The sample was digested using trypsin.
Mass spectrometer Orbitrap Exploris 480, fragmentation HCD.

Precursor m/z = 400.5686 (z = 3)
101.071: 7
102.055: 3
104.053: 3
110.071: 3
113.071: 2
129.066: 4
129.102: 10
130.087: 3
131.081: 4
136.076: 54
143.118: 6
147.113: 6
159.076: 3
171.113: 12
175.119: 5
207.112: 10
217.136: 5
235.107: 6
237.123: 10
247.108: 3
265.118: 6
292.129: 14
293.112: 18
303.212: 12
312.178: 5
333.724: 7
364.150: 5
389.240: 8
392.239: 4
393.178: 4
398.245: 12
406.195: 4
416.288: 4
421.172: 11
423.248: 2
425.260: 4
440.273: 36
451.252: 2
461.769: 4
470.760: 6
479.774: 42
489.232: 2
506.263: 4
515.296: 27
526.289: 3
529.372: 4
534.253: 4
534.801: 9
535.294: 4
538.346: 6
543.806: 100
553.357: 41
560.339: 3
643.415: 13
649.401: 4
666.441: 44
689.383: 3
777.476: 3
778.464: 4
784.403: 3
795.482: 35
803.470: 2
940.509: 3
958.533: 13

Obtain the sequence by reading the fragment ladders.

Precursor m/z 400.5686 at 3+ works out to 1198.684 Da neutral mass.

y series read C-terminus first; origin at water plus a proton (19.018):
y1 147.113: +128.095 = K
y2 303.212: +156.099 = R
y3 440.273: +137.061 = H
y4 553.357: +113.084 = L/I
y5 666.441: +113.084 = L/I
y6 795.482: +129.041 = E
MH+ minus the last y ion: 404.21 = a gap of unknown composition

Reading the b ions from the N-terminus, with a proton (1.007) as the start:
b2 171.113: +170.106 = possibly A + V, or G + L/I
b ion 534.253: +363.140 = a gap of unknown composition

From b 171.113, y 795.482 and the neutral mass: 234.10 = possibly A + Y, or F + S, or H + P

Sequence with mass gaps: [gap 170.106][gap 234.10]ELLHRK. L = Leu or Ile.

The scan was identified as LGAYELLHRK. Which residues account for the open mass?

170.106 = LG (calculated 170.106)
234.10 = AY (calculated 234.100)
Total: 1198.682 Da calculated, 1198.684 Da from the precursor.

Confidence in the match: very high
Fragment annotation: internal GA-CO at 101.071; imm. E at 102.055; imm. H at 110.071; internal GA at 129.066; y1-H2O at 129.102; y1-NH3 at 130.087; imm. Y at 136.076; a2 at 143.118; y1 at 147.113; b2 at 171.113; internal AY-CO at 207.112; internal AY at 235.107; internal YE-CO at 265.118; internal GAY at 292.129; internal YE at 293.112; y2 at 303.212; y5++ at 333.724; internal AYE at 364.150; y6-H2O++ at 389.240; y6++ at 398.245; internal YEL at 406.195; internal GAYE at 421.172; y3-NH3 at 423.248; y3 at 440.273; y7++ at 479.774; a5 at 506.263; y8++ at 515.296; b5 at 534.253; y9-H2O++ at 534.801; y9-NH3++ at 535.294; y9++ at 543.806; y4 at 553.357; y5 at 666.441; y6-H2O at 777.476; y6-NH3 at 778.464; y6 at 795.482